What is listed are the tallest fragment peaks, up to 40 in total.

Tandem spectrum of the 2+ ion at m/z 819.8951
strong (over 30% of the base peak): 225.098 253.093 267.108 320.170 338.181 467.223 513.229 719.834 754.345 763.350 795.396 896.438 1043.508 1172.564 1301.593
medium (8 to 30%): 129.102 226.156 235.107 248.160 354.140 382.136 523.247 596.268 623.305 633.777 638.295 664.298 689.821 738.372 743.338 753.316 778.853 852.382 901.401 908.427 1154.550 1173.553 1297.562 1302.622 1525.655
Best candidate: ISHEEFTGPKHDEL (confidence 0.99)
Molecular formula: C72H107N19O25
Precursor error: +4.3 ppm
Explained intensity: 79%
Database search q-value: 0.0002
Interpreted peaks:
225.098,int(SH)
226.156,int(PK)
253.093,int(HD)
267.108,int(HE)
320.170,b3-H2O
338.181,b3
354.140,int(SHE)
382.136,int(HDE)
467.223,b4
513.229,y4
596.268,b5
623.305,y5-H2O
689.821,b12^2+
719.834,y12^2+
738.372,y6
743.338,b6
754.345,b13^2+
763.350,y13^2+
795.396,y7
896.438,y8
901.401,b8
1043.508,y9
1154.550,y10-H2O
1172.564,y10
1301.593,y11

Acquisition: Sampled organism(s): Mytilus edulis. The protein sample was treated with trypsin for digestion. Spectrometer: Q Exactive.